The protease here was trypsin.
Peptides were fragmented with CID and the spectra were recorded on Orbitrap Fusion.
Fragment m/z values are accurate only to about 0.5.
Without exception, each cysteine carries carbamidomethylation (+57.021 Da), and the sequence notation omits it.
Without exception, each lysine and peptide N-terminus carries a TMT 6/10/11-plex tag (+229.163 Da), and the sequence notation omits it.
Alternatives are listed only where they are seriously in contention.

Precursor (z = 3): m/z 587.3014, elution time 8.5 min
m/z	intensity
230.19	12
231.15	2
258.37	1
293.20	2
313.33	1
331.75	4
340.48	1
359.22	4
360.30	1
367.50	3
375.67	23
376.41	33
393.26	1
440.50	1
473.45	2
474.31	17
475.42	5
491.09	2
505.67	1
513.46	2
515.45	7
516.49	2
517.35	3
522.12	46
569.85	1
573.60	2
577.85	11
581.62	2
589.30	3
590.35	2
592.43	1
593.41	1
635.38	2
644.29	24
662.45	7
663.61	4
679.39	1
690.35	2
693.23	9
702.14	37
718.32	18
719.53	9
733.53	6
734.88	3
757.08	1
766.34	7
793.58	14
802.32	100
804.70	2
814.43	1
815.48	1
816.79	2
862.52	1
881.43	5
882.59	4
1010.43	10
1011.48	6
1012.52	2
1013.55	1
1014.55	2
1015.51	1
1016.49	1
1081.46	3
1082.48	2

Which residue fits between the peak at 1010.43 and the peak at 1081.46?
Spacing 71.03 -> alanine (A), residue mass 71.04.

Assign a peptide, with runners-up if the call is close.
EDDEYEAFRK 99%

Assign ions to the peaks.
b1 359.22; b1 M+1 360.30; y4++ 375.67; y1 376.41; b2 474.31; b2 M+1 475.42; y2-NH3 515.45; y2-NH3 M+1 516.49; y6++ 522.12; b3 589.30; y8++ 644.29; y3-NH3 662.45; y3-NH3 M+1 663.61; b9++ 693.23; b4 718.32; y4-NH3 733.53; b5 881.43; b6 1010.43; b6 M+1 1011.48; b7 1081.46; b7 M+1 1082.48

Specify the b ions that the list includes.
b1, b2, b3, b4, b5, b6, b7 and b9.

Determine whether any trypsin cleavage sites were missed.
Cleavage did not occur after R9; the total is 1.